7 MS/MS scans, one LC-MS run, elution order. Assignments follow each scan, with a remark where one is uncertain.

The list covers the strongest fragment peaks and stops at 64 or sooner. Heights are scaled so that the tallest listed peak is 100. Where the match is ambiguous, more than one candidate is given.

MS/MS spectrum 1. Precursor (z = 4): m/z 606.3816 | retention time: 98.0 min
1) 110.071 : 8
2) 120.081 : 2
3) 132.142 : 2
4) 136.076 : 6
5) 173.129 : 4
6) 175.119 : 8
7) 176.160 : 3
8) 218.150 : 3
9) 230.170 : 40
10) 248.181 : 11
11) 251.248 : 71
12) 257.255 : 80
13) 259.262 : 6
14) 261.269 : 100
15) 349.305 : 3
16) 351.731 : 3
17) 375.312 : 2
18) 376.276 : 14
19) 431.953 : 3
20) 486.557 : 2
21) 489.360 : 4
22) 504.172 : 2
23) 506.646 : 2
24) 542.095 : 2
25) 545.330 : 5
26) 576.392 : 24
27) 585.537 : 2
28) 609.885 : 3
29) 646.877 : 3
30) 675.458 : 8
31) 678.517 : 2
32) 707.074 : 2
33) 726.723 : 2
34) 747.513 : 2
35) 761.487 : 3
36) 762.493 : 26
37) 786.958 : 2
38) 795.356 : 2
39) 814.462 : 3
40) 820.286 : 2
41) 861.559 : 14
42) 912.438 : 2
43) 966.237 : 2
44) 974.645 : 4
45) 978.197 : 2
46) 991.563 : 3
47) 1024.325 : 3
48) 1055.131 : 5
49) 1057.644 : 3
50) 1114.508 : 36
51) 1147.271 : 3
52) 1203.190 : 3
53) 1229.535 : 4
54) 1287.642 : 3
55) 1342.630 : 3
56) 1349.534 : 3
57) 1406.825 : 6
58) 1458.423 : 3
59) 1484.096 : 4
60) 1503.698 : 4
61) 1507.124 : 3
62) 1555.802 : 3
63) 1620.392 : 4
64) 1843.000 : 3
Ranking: {"(tmt)-K(tmt)STSGGK(tmt)DIVSVSLK(tmt)": "confident"}
Molecular formula: C96[13C]16H196N22[15N]4O31; Backbone bonds with an ion: 7 of 14; Protein: Uncharacterized protein (MGAL_10B077567, A0A8B6HIW0); Precursor neutral mass: 2421.497 Da
Explained peaks:
m/z 230.17: cleaved tag
m/z 376.28: y1
m/z 489.36: y2
m/z 576.39: y3
m/z 675.46: y4
m/z 747.51: a3
m/z 762.49: y5
m/z 861.56: y6
m/z 974.65: y7

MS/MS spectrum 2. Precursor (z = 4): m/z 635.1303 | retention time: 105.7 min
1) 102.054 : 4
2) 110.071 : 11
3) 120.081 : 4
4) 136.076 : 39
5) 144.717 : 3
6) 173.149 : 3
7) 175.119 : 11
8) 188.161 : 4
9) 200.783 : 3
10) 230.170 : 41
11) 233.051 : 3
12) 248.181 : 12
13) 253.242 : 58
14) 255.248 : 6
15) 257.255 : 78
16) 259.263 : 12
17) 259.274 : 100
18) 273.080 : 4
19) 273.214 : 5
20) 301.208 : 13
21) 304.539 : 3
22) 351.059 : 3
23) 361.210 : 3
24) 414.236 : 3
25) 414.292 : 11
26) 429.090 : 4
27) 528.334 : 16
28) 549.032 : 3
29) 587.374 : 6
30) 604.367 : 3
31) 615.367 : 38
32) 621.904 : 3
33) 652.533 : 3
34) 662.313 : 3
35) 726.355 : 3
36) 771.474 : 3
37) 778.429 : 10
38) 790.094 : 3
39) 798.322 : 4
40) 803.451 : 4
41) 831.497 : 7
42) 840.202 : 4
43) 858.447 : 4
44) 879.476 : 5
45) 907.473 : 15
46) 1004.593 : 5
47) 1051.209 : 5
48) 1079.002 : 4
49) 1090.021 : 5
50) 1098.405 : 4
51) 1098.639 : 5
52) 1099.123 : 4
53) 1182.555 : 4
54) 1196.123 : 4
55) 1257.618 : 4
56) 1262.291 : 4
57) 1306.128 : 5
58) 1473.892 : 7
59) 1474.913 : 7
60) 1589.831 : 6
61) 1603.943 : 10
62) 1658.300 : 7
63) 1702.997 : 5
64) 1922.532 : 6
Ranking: {"(tmt)-ALNSYELSIK(tmt)TAK(tmt)QQR": "fairly confident"}
Molecular formula: C104[13C]12H196N27[15N]3O32; Backbone bonds with an ion: 7 of 15; Protein: Large ribosomal subunit protein uL29 (MGAL_10B068242, A0A8B6EN17); Precursor neutral mass: 2536.492 Da
Explained peaks:
m/z 102.05: imm(E)
m/z 136.08: imm(Y)
m/z 175.12: y1
m/z 230.17: cleaved tag
m/z 273.21: a1
m/z 301.21: b1
m/z 414.29: b2
m/z 528.33: b3
m/z 587.37: a4
m/z 615.37: b4
m/z 771.47: y4-17
m/z 778.43: b5
m/z 879.48: a6
m/z 907.47: b6

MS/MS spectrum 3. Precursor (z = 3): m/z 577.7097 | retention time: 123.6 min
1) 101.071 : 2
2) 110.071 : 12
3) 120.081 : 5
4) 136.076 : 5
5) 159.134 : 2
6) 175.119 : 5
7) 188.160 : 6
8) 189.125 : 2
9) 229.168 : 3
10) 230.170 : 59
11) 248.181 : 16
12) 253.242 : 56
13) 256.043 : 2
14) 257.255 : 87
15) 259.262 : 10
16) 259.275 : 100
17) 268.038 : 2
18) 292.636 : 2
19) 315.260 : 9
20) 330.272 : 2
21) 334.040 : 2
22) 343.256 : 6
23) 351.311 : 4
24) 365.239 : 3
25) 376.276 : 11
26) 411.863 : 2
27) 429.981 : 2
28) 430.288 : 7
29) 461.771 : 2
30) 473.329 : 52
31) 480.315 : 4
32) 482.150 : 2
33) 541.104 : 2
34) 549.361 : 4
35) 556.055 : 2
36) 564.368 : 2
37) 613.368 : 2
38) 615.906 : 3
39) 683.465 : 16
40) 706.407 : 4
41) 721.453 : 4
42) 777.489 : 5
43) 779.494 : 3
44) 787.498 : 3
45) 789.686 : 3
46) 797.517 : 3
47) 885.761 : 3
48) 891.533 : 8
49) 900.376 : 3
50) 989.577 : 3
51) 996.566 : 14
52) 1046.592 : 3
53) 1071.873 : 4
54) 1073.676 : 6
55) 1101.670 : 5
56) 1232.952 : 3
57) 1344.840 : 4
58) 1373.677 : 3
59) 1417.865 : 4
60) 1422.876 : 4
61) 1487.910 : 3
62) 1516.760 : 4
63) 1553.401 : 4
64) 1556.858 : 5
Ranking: {"(tmt)-LSFK(tmt)NPLPK(tmt)": "fairly confident"}
Molecular formula: C74[13C]12H142N15[15N]3O18; Backbone bonds with an ion: 6 of 8; Protein: Transglutaminase C-terminal domain-containing protein (MGAL_10B033971, A0A8B6FG43); Precursor neutral mass: 1730.107 Da
Explained peaks:
m/z 120.08: imm(F)
m/z 230.17: cleaved tag
m/z 315.26: a1
m/z 343.26: b1
m/z 376.28: y1
m/z 430.29: b2
m/z 473.33: y2
m/z 549.36: a3
m/z 683.47: y4
m/z 797.52: y5

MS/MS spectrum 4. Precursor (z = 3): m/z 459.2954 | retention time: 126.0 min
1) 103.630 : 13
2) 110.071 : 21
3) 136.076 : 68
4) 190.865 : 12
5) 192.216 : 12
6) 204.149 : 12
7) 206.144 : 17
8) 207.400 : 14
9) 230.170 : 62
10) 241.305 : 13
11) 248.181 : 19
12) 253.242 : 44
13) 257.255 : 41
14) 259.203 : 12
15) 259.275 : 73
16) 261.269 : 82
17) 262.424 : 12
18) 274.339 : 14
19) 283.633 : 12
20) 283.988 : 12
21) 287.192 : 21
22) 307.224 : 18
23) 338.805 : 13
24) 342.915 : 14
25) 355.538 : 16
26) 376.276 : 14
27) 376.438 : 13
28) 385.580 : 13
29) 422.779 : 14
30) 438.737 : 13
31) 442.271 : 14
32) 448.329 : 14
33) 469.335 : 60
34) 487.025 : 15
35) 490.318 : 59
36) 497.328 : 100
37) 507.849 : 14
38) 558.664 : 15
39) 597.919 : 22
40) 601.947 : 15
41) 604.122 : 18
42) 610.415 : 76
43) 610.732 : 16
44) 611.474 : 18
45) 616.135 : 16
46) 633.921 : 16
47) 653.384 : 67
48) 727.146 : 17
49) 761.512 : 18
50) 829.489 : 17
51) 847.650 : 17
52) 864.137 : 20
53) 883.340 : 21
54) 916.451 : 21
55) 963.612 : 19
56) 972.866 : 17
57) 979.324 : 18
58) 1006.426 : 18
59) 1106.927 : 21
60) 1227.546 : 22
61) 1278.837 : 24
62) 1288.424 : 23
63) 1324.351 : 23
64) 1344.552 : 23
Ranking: {"(tmt)-GPLIIYNK(tmt)": "confident"}
Molecular formula: C60[13C]8H112N12[15N]2O15; Backbone bonds with an ion: 6 of 7; Precursor neutral mass: 1374.864 Da
Explained peaks:
m/z 136.08: imm(Y)
m/z 230.17: cleaved tag
m/z 287.19: b1
m/z 376.28: y1
m/z 469.34: a3
m/z 490.32: y2
m/z 497.33: b3
m/z 610.42: b4
m/z 653.38: y3

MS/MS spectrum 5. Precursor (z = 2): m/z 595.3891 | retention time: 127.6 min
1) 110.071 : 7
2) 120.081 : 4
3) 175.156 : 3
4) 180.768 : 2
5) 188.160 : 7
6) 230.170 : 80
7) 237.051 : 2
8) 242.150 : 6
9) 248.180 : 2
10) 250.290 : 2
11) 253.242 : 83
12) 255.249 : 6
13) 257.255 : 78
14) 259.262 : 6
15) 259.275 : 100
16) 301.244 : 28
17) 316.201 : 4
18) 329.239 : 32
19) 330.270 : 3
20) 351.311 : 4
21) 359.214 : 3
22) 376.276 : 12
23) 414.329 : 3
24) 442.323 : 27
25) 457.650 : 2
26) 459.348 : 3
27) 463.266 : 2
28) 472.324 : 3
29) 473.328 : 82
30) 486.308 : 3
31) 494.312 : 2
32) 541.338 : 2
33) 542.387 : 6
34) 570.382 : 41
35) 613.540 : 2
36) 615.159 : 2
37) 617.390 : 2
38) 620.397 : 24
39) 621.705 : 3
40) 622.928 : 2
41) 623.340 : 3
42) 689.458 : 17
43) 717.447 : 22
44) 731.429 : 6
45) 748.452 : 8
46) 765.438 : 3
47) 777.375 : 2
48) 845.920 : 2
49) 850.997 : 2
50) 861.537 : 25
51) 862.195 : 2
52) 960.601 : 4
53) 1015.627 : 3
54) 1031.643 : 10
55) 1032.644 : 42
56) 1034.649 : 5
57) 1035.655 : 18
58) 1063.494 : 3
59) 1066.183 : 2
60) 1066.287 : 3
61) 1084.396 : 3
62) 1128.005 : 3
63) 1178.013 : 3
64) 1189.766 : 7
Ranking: unknown
Precursor neutral mass: 1188.764 Da

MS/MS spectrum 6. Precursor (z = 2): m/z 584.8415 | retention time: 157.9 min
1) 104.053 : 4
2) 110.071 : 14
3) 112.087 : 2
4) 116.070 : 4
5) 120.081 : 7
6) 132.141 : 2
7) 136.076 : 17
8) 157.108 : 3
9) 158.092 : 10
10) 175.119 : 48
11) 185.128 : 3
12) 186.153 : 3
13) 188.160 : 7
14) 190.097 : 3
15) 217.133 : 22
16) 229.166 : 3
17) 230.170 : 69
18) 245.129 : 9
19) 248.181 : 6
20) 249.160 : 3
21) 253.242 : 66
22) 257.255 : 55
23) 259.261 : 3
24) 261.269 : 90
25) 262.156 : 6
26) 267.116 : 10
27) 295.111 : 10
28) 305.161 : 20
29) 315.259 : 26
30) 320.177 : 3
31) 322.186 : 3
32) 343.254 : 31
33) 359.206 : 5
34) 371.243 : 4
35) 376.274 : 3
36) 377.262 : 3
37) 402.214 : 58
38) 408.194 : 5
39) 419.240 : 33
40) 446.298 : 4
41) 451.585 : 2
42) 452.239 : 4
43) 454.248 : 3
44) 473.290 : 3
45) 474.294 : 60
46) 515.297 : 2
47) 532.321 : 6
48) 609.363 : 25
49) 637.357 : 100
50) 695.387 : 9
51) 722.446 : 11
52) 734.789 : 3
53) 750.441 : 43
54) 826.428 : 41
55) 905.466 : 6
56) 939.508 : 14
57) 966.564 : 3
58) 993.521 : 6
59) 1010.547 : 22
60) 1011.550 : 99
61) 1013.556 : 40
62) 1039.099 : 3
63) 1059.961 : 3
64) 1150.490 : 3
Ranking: {"(tmt)-IMYIPFR": "fairly confident"}
Molecular formula: C54[13C]4H90N11[15N]O11S; Backbone bonds with an ion: 6 of 6; Protein: H-type lectin domain-containing protein (MGAL_10B084032, A0A8B6FPI5); Precursor neutral mass: 1167.668 Da
Explained peaks:
m/z 104.05: imm(M)
m/z 112.09: imm(R-17)
m/z 120.08: imm(F)
m/z 136.08: imm(Y)
m/z 157.11: y1-18
m/z 158.09: y1-17
m/z 175.12: y1
m/z 217.13: internal PF-28
m/z 230.17: cleaved tag
m/z 245.13: internal PF
m/z 267.12: internal MY-28
m/z 295.11: internal MY
m/z 305.16: y2-17
m/z 315.26: a1
m/z 322.19: y2
m/z 343.25: b1
m/z 402.21: y3-17
m/z 408.19: internal MYI
m/z 419.24: y3
m/z 446.30: a2
m/z 474.29: b2
m/z 515.30: y4-17
m/z 532.32: y4
m/z 609.36: a3
m/z 637.36: b3
m/z 695.39: y5
m/z 722.45: a4
m/z 750.44: b4
m/z 826.43: y6

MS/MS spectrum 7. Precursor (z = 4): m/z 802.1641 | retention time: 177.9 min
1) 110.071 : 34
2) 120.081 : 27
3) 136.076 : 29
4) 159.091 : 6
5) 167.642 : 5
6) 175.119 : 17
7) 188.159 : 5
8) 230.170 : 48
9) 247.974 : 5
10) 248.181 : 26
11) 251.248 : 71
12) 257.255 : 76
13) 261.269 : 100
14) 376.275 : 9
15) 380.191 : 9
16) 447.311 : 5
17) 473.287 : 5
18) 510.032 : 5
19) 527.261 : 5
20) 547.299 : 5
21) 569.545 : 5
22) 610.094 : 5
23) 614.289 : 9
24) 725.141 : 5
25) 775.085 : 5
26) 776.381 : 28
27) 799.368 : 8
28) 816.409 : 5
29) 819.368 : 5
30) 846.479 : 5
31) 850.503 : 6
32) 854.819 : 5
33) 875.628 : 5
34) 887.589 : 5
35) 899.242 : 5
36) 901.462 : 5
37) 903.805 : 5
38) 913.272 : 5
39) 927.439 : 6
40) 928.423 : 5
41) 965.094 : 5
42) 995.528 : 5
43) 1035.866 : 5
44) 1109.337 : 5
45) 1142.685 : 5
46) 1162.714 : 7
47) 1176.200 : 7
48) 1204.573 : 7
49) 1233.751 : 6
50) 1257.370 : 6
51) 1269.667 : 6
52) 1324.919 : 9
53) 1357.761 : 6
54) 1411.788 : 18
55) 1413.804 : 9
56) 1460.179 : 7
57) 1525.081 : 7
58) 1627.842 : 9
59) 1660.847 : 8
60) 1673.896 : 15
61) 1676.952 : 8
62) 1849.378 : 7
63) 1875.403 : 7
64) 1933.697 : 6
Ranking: {"(ac)-SLHFSANQYTNAFDPVK(tmt)LQNWQVAR": "fairly confident"}
Molecular formula: C143[13C]4H218N39[15N]O41; Backbone bonds with an ion: 8 of 24; Protein: Cilia- and flagella-associated protein 126 (MGAL_10B037626, A0A8B6HJY0); Precursor neutral mass: 3204.627 Da
Explained peaks:
m/z 110.07: imm(H)
m/z 120.08: imm(F)
m/z 136.08: imm(Y)
m/z 159.09: imm(W)
m/z 175.12: y1
m/z 230.17: cleaved tag
m/z 380.19: b3
m/z 473.29: y4
m/z 527.26: b4
m/z 614.29: b5
m/z 799.37: b7
m/z 901.46: y7
m/z 927.44: b8

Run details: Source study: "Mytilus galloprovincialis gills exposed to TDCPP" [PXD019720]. Organism(s): Mytilus galloprovincialis. Sample details: run type: fraction series; material: gills; mixed conditions: control, solvent control (acetone) and TDCPP 10 µg/L at 7 and 28 days; extract: high pH reversed-phase peptide fraction; fraction: fraction 8. Digestion was done with trypsin. The measurements were made on LTQ Orbitrap Elite.